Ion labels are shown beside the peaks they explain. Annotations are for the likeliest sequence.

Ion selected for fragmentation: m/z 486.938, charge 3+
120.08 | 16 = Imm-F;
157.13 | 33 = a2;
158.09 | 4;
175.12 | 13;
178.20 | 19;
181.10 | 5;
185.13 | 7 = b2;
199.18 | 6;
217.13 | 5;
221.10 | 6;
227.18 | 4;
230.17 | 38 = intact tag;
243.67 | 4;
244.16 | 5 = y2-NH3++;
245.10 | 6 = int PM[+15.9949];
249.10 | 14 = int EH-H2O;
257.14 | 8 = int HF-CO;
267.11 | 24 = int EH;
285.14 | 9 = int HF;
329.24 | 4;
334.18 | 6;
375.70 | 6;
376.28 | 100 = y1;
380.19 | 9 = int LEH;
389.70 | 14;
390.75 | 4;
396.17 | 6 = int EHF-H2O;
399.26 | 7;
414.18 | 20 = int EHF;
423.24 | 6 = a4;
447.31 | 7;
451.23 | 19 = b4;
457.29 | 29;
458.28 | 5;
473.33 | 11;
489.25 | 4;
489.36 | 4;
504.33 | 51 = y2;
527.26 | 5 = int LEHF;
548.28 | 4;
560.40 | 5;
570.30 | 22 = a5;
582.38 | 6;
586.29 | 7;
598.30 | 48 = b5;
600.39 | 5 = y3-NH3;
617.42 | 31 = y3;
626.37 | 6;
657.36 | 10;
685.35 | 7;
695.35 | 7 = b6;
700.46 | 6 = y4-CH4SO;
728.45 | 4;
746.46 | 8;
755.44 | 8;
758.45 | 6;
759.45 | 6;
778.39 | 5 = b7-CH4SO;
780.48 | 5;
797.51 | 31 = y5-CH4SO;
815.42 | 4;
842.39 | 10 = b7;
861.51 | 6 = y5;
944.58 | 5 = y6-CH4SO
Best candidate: ALEHFPM[+15.9949]LQK[+229.1629]
P(correct): 98%
Modifications: oxidation on M7 and a TMT 6/10/11-plex tag on K10 | Chemical formula: C64[13C]4H108N15[15N]O17S | Intensity explained: 69% | Organism: Mus musculus | Precursor neutral mass: 1457.792 Da | Residues whose order the peaks leave open: A1-L2, E3-H4

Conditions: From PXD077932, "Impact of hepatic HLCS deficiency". Organism of origin: Mus musculus. Sample details: run type: fraction series; material: liver; genotype: Hlcs floxed; time: 24 h fasted; tmt mix: eGFP-injected control and iCre-injected Hlcs liver knockout; fraction: 3. Proteolysis: trypsin. Spectra from Orbitrap Fusion Lumos, fragmentation method HCD.